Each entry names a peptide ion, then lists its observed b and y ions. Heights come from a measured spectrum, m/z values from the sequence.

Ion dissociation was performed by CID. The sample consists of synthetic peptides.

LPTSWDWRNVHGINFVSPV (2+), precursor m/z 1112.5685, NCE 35
(399.224, 9) b4+;(401.239, 4) y4+;(485.261, 29) y9++;(548.308, 21) y5+;
(585.303, 5) b5+;(628.315, 56) b10++;(662.351, 49) y6+;(696.844, 43) b11++;
(700.330, 163) b6+;(725.355, 121) b12++;(781.897, 228) b13++;(820.421, 49) y14++;
(832.456, 81) y8+;(838.918, 241) b14++;(886.409, 24) b7+;(912.452, 422) b15++;
(913.460, 55) y15++;(956.976, 63) y16++;(961.987, 999) b16++;(969.515, 184) y9+;
(1005.503, 686) b17++;(1007.500, 207) y17++;(1042.510, 50) b8+;(1054.029, 92) b18++;
(1056.026, 252) y18++;(1068.584, 220) y10+;(1156.553, 38) b9+;(1182.627, 25) y11+;
(1255.622, 182) b10+;(1338.728, 12) y12+;(1392.681, 420) b11+;(1449.702, 42) b12+;
(1524.807, 189) y13+;(1562.786, 211) b13+;(1639.834, 20) y14+;(1676.829, 23) b14+;
(1823.898, 7) b15+;(1922.966, 10) b16+

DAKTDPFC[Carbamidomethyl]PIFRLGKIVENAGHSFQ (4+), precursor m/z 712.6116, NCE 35
(266.124, 3) b5++;(288.132, 1) y5++;(294.145, 65) y2+;(314.650, 10) b6++;
(315.166, 54) b3+;(323.651, 3) y6++;(381.177, 37) y3+;(388.185, 29) b7++;
(410.547, 3) y11+++;(416.214, 135) b4+;(445.194, 7) y8++;(467.249, 7) y13+++;
(468.200, 60) b8++;(483.571, 8) b12+++;(494.728, 8) y9++;(518.236, 21) y4+;
(519.283, 14) y14+++;(521.266, 10) b13+++;(531.241, 360) b5+;(540.273, 15) b14+++;
(551.270, 18) y10++;(568.306, 14) y15+++;(573.268, 13) b10++;(575.257, 71) y5+;
(582.971, 16) b15+++;(606.000, 32) y16+++;(615.317, 32) y11++;(620.666, 34) b16+++;
(628.294, 122) b6+;(638.351, 90) y17+++;(646.294, 75) y6+;(653.689, 21) b17+++;
(691.695, 76) y18+++;(696.703, 34) b18+++;(700.370, 34) y13++;(724.853, 49) b12++;
(734.717, 3) b19+++;(740.718, 20) y19+++;(758.396, 59) b20+++;(760.337, 143) y7+;
(775.362, 197) b7+;(777.404, 28) b21+++;(778.421, 35) y14++;(781.395, 30) b13++;
(809.906, 19) b14++;(811.411, 465) y21+++;(845.093, 999) y22+++;(851.955, 426) y15++;
(852.101, 426) b23+++;(873.953, 106) b15++;(887.792, 35) y23+++;(889.380, 243) y8+;
(908.497, 31) y16++;(911.471, 10) y24+++;(930.495, 80) b16++;(935.393, 75) b8+;
(957.023, 630) y17++;(980.030, 22) b17++;(988.448, 77) y9+;(1032.446, 9) b9+;
(1037.039, 79) y18++;(1044.551, 15) b18++;(1101.532, 41) y10+;(1101.572, 41) b19++;
(1110.573, 35) y19++;(1137.091, 6) b20++;(1145.530, 4) b10+;(1159.099, 65) y20++;
(1165.602, 17) b21++;(1216.613, 13) y21++;(1229.627, 1) y11+;(1234.131, 2) b22++;
(1267.136, 1) y22++;(1277.647, 5) b23++;(1286.649, 3) y12+;(1292.598, 1) b11+;
(1399.733, 2) y13+;(1448.699, 1) b12+

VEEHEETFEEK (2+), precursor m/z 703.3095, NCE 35
(229.118, 97) b2+;(276.155, 256) y2+;(327.161, 1) y5++;(358.161, 46) b3+;
(377.156, 1) b6++;(405.198, 75) y3+;(427.680, 2) b7++;(456.203, 1) y7++;
(495.220, 203) b4+;(501.214, 2) b8++;(524.733, 997) y8++;(552.266, 193) y4+;
(565.735, 11) b9++;(589.254, 948) y9++;(624.262, 318) b5+;(630.257, 16) b10++;
(653.314, 689) y5+;(653.775, 689) y10++;(753.305, 275) b6+;(782.357, 527) y6+;
(854.353, 166) b7+;(911.399, 999) y7+;(1001.421, 167) b8+;(1048.458, 532) y8+;
(1130.464, 704) b9+;(1177.501, 346) y9+;(1259.506, 321) b10+;(1306.543, 24) y10+

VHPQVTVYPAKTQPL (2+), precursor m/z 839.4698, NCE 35
(237.135, 38) b2+;(334.187, 12) b3+;(357.213, 16) y3+;(381.219, 9) b7++;
(458.261, 52) y4+;(459.258, 8) y8++;(462.246, 54) b4+;(559.316, 32) y10++;
(561.314, 98) b5+;(586.356, 49) y5+;(608.850, 27) y11++;(657.393, 30) y6+;
(661.367, 48) b12++;(662.362, 89) b6+;(721.406, 999) y13++;(725.396, 580) b13++;
(754.446, 416) y7+;(761.430, 228) b7+;(773.922, 394) b14++;(789.936, 58) y14++;
(917.509, 366) y8+;(924.494, 416) b8+;(1016.578, 55) y9+;(1021.547, 8) b9+;
(1092.584, 62) b10+;(1117.625, 159) y10+;(1216.694, 107) y11+;(1220.679, 107) b11+;
(1321.726, 20) b12+;(1344.752, 24) y12+;(1441.805, 740) y13+;(1449.785, 259) b13+